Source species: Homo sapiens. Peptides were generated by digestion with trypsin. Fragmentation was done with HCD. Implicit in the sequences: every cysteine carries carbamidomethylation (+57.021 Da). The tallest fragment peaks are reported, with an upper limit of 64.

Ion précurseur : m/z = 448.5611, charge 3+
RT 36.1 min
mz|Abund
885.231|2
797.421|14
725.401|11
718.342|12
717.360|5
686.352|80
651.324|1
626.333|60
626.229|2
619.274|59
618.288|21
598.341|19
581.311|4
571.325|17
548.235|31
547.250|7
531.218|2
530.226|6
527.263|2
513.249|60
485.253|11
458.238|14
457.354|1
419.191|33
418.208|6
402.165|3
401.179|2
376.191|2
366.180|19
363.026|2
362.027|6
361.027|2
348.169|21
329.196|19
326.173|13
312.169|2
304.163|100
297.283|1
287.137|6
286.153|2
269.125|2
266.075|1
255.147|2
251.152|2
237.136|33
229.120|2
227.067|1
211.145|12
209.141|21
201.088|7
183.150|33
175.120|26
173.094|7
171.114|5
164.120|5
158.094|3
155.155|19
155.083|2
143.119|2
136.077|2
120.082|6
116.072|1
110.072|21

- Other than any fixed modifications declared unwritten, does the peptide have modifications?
  Yes. Modification(s): deamidation on N9.

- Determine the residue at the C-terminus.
  R = arginine.

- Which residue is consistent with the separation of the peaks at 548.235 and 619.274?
  A difference of 71.039 is observed; it matches alanine (A), residue mass 71.037.

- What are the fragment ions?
  y1 +R 175.120, y2 +E 304.163, y3 +N[Deamidated] 419.191, y4 +E 548.235, y5 +A 619.274, y6 +V 718.342, b2 +HV 237.136, b3 +E 366.180, b4 +F 513.249, b5 +L 626.333, b6 +V 725.401, y1-NH3 158.094, y2-H2O 286.153, y2-NH3 287.137, y3-H2O 401.179, y3-NH3 402.165, y4-H2O 530.226, b3-H2O 348.169, a2 209.141, a4 485.253, a5 598.341, int. VA-CO 143.119, int. VA 171.114, int. AE-CO 173.094, int. AE 201.088, int. VE 229.120, int. VEF 376.191, H immonium 110.072, F immonium 120.082

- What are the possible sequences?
  HVEFLVAEN[Deamidated]ER
Confidence in the match: 0.99
Other possibilities: none in contention

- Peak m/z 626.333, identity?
  It is b5 at m/z 626.333: the first 5 residues (HVEFL), charge 1+.

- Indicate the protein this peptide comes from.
  Nuclear receptor-binding factor 2 (NRBF2, Q96F24), residues 181 to 191.